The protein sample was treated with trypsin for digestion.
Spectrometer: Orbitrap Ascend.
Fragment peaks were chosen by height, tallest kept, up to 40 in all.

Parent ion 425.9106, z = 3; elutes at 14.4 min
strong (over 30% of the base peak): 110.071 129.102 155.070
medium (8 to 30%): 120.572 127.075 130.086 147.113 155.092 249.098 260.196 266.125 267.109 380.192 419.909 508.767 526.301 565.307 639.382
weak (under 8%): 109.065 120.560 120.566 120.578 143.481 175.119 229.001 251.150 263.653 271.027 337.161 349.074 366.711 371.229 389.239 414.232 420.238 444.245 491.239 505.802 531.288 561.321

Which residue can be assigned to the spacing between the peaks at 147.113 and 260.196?
Delta = 113.083; match: leucine or isoleucine (L/I) (residue mass 113.084).

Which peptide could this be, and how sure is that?
HQATAKLHELK
Assignment confidence: high
Competing matches: none found

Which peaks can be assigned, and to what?
imm H at 110.071, y1-H2O at 129.102, y1-NH3 at 130.086, y1 at 147.113, b2-NH3 at 249.098, int. LH at 251.150, y2 at 260.196, y4^2+ at 263.653, b2 at 266.125, int. HE at 267.109, b3 at 337.161, b7-H2O^2+ at 366.711, y3-H2O at 371.229, int. LHE at 380.192, y3 at 389.239, parent-H2O^3+ at 419.909, parent-NH3^3+ at 420.238, b8^2+ at 444.245, b5-H2O at 491.239, y9^2+ at 505.802, b9^2+ at 508.767, y4 at 526.301, y10-NH3^2+ at 561.321, b10^2+ at 565.307, y5 at 639.382

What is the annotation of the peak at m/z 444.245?
At m/z 444.245: b8^2+, corresponding to the first 8 residues (HQATAKLH), charge 2+.

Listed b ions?
b2, b3, b8, b9 and b10.